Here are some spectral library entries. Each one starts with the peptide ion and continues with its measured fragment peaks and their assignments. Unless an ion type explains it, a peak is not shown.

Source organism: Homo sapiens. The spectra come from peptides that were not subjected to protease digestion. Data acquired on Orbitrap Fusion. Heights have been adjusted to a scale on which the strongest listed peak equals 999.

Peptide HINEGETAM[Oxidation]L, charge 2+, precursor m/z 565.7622
[84.04, 44] [E-H2O immonium],
[86.10, 224] [L/I immonium],
[102.06, 50] [E immonium],
[110.07, 202] [H immonium],
[132.10, 101] [y1],
[215.14, 112] [y2-CH4SO],
[223.16, 124] [a2],
[251.15, 84] [b2],
[279.14, 241] [y2],
[347.18, 35] [b3-H2O],
[350.18, 43] [y3],
[382.18, 82] [b7-H2O++],
[391.18, 30] [b7++],
[417.69, 107] [b8-H2O++],
[451.23, 66] [y4],
[494.24, 49] [b4],
[551.26, 70] [b5],
[680.31, 282] [b6],
[763.34, 183] [b7-H2O],
[781.35, 127] [b7],
[834.38, 163] [b8-H2O],
[852.39, 796] [b8],
[981.42, 163] [b9-H2O],
[999.43, 999] [b9],
[1130.52, 732] [parent]
Posterior probability: 0.99

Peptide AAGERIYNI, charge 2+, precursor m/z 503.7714
[84.04, 16] [E-H2O immonium],
[86.10, 333] [L/I immonium],
[87.06, 23] [N immonium],
[115.09, 112] [a2],
[132.10, 61] [y1],
[136.08, 73] [Y immonium],
[143.08, 83] [b2],
[187.07, 19] [int. GE],
[228.14, 35] [y2-H2O],
[229.12, 31] [y2-NH3],
[246.15, 58] [y2],
[343.17, 17] [int. GER],
[409.21, 19] [y3],
[485.25, 62] [b5],
[570.34, 22] [a6],
[598.33, 59] [b6],
[678.40, 26] [y5],
[733.41, 32] [a7],
[761.40, 174] [b7],
[807.44, 17] [y6],
[847.44, 55] [y7-NH3],
[864.46, 363] [y7],
[875.44, 301] [b8],
[935.50, 43] [y8],
[1006.54, 999] [parent]
Posterior probability: 0.99

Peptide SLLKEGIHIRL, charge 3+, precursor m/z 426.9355
[110.07, 20] [H immonium],
[173.13, 88] [a2],
[201.12, 19] [b2],
[288.20, 17] [y2],
[401.29, 23] [y3],
[538.35, 55] [y4],
[708.45, 47] [y6],
[837.49, 84] [y7],
[965.58, 54] [y8],
[1078.67, 78] [y9],
[1278.79, 999] [parent]
Posterior probability: 0.99

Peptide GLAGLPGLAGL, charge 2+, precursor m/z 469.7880
[86.10, 481] [L/I immonium],
[127.09, 18] [int. PG-CO],
[129.07, 20] [int. AG],
[132.10, 194] [y1],
[143.12, 305] [a2],
[155.08, 170] [int. PG],
[171.11, 178] [b2],
[185.13, 20] [int. LA],
[189.12, 235] [y2],
[242.15, 65] [b3],
[260.16, 50] [y3],
[268.17, 120] [int. GLP],
[271.18, 20] [a4],
[299.17, 114] [b4],
[325.19, 25] [int. GLPG],
[339.20, 85] [int. AGLP],
[384.26, 270] [a5],
[396.23, 47] [int. PGLAG],
[412.26, 298] [b5],
[430.27, 35] [y5],
[460.78, 16] [parent-H2O++],
[481.31, 57] [a6],
[509.31, 76] [b6],
[527.32, 999] [y6],
[538.34, 16] [a7],
[566.33, 44] [b7],
[640.40, 22] [y7],
[651.42, 26] [a8],
[661.40, 20] [b8-H2O],
[679.41, 166] [b8],
[697.42, 30] [y8],
[722.45, 21] [a9],
[750.45, 210] [b9],
[768.46, 70] [y9],
[807.47, 161] [b10]
Posterior probability: 0.99

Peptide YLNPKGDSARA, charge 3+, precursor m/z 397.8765
[86.10, 60] [L/I immonium],
[136.08, 539] [Y immonium],
[212.10, 25] [int. NP],
[226.16, 54] [int. PK],
[246.16, 25] [y2],
[249.16, 208] [a2],
[277.15, 71] [b2],
[404.23, 120] [y4],
[576.28, 417] [y6],
[704.37, 164] [y7],
[801.42, 481] [y8],
[915.47, 999] [y9],
[1028.55, 243] [y10]
Posterior probability: 0.99

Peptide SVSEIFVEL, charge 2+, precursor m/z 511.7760
[84.04, 198] [E-H2O immonium],
[86.10, 956] [L/I immonium],
[102.05, 293] [E immonium],
[114.09, 48] [y1-H2O],
[120.08, 308] [F immonium],
[132.10, 999] [y1],
[159.11, 768] [a2],
[187.11, 317] [b2],
[199.07, 68] [int. SE-H2O],
[201.12, 54] [int. VE-CO],
[217.08, 277] [int. SE],
[219.15, 111] [int. FV-CO],
[229.12, 157] [int. VE],
[233.16, 52] [int. IF-CO],
[243.13, 884] [y2-H2O],
[247.14, 70] [int. FV],
[256.13, 58] [b3-H2O],
[261.15, 349] [y2],
[261.16, 64] [int. IF],
[274.14, 84] [b3],
[298.14, 47] [int. VSE-H2O],
[312.16, 78] [int. SEI-H2O],
[316.15, 43] [int. VSE],
[330.17, 279] [int. SEI],
[360.21, 111] [y3],
[376.19, 104] [int. FVE],
[385.17, 184] [b4-H2O],
[403.18, 198] [b4],
[477.23, 133] [int. SEIF],
[488.27, 123] [a5],
[498.26, 216] [b5-H2O],
[503.27, 57] [parent-NH3++],
[507.28, 244] [y4],
[516.27, 314] [b5],
[620.37, 82] [y5],
[635.34, 76] [a6],
[645.33, 338] [b6-H2O],
[663.34, 340] [b6],
[744.39, 343] [b7-H2O],
[762.40, 357] [b7],
[836.44, 292] [y7],
[873.44, 508] [b8-H2O],
[891.45, 841] [b8]
Posterior probability: 0.99